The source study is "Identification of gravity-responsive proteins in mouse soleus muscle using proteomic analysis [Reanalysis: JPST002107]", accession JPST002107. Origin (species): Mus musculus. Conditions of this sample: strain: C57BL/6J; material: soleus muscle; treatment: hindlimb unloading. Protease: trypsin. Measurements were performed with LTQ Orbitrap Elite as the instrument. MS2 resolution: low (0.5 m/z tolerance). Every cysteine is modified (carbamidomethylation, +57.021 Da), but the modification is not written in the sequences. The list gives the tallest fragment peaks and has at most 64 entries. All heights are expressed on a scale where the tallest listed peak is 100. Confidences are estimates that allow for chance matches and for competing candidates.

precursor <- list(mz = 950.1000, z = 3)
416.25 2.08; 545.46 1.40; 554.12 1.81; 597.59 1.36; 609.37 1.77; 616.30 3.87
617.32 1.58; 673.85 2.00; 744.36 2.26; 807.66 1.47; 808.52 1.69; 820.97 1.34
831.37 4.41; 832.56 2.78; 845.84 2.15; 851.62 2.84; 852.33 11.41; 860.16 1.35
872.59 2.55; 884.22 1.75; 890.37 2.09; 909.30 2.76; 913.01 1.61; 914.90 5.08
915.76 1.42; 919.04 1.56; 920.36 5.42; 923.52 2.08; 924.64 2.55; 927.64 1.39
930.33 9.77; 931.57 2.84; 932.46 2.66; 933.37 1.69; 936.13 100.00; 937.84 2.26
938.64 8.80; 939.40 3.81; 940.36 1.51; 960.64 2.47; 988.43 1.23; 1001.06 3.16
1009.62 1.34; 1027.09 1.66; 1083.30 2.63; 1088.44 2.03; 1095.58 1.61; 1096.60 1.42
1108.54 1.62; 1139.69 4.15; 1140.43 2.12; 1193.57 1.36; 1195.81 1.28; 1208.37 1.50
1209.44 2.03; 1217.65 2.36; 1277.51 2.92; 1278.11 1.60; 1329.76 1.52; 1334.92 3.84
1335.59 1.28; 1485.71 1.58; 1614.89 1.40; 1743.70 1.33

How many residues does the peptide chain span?
Its length is 22 residues.

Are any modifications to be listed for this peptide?
Yes. Modification list: carbamylation on the N-terminus.

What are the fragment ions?
416.25	y3
616.30	y5
617.32	y5 13C
744.36	y6
831.37	y7
832.56	y7 13C
890.37	y21^3+
936.13	b14-H2O^2+
960.64	y8
1083.30	y17^2+
1088.44	y9
1139.69	y18^2+
1217.65	y10
1334.92	y21^2+

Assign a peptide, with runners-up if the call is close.
- (carb)-HDCDLLREQYEEEQESKAELQR	fairly high, 85%

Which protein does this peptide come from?
Myosin-2 (Myh2, G3UW82), residues 1345 to 1366.

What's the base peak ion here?
That peak, m/z 936.13, is b14-H2O^2+: the first 14 residues (HDCDLLREQYEEEQ), charge 2+ after loss of water.